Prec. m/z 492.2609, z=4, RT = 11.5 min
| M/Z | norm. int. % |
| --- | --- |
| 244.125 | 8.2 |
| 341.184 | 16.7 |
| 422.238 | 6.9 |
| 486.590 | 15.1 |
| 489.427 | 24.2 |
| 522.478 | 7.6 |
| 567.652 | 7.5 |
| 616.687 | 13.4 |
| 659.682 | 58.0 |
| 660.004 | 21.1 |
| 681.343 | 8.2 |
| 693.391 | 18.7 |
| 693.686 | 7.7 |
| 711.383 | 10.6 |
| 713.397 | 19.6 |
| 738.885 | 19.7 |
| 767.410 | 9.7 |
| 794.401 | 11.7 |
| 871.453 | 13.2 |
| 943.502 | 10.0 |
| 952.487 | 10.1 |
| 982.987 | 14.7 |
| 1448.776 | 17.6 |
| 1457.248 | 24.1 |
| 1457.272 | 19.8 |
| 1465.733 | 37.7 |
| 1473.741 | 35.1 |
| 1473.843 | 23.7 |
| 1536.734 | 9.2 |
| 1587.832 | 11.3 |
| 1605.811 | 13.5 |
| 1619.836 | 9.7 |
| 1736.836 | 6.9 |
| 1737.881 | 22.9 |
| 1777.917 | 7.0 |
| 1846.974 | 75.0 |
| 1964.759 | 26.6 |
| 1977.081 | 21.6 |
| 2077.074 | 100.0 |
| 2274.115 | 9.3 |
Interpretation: YGRLQQDVLQFQKNQT - 0.30 / another sequence or form - 0.70
Marked peaks: b12^2+ 738.885, b13-17 1587.832, b15 1846.974

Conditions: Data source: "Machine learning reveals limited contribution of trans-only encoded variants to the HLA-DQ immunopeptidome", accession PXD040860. The origin of the sample is Homo sapiens. Experimental condition: run type: fraction series; material: HLA-homozygous B lymphoblastoid cells; medium: RPMI with 15% fetal bovine serum and sodium pyruvate; extract: HLA-DQ-bound peptides (SPVL3 antibody affinity eluate); fraction: RP-HPLC fraction 19. No digest: the peptides were measured without adding a protease. Instrument | TripleTOF 5600.